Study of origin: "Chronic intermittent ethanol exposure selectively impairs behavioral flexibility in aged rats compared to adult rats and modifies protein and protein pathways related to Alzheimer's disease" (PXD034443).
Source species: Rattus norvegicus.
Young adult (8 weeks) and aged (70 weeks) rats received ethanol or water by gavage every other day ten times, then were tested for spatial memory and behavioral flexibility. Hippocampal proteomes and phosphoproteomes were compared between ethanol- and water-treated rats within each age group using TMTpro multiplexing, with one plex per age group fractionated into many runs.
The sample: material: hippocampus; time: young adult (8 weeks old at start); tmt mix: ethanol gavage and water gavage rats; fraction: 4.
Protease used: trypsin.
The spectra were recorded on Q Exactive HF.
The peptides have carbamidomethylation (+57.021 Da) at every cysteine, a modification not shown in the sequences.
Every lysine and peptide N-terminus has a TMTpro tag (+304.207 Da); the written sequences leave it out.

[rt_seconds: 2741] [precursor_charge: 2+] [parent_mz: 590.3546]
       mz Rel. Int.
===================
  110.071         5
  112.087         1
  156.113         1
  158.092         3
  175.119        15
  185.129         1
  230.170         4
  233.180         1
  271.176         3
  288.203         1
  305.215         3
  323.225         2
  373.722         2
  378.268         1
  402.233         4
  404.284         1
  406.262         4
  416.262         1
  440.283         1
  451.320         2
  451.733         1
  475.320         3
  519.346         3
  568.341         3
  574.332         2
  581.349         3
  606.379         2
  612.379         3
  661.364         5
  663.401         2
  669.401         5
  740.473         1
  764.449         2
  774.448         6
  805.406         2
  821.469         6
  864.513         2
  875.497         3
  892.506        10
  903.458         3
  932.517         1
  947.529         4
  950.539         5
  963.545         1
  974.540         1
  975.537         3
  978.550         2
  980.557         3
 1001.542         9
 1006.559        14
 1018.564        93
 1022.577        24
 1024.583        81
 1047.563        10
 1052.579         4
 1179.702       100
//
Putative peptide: TISGTGALR, probability 0.90
Calculated mass: 1178.6944 Da
Precursor error: +0.2 ppm
Explained intensity: 37%
Bonds covered: 8 of 8
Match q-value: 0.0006
Measured neutral mass: 1178.695 Da
Peaks accounted for: 175.12 -> y1; 288.20 -> y2; 416.26 -> y4; 574.33 -> y6; 661.36 -> y7; 774.45 -> y8; 406.26 -> b1; 519.35 -> b2; 606.38 -> b3; 663.40 -> b4; 764.45 -> b5; 821.47 -> b6; 892.51 -> b7; 158.09 -> y1-NH3; 271.18 -> y2-NH3; 378.27 -> a1; 864.51 -> a7; 581.35 -> precursor-H2O 2+; 1179.70 -> precursor; 112.09 -> imm R-NH3; 305.22 -> tag ion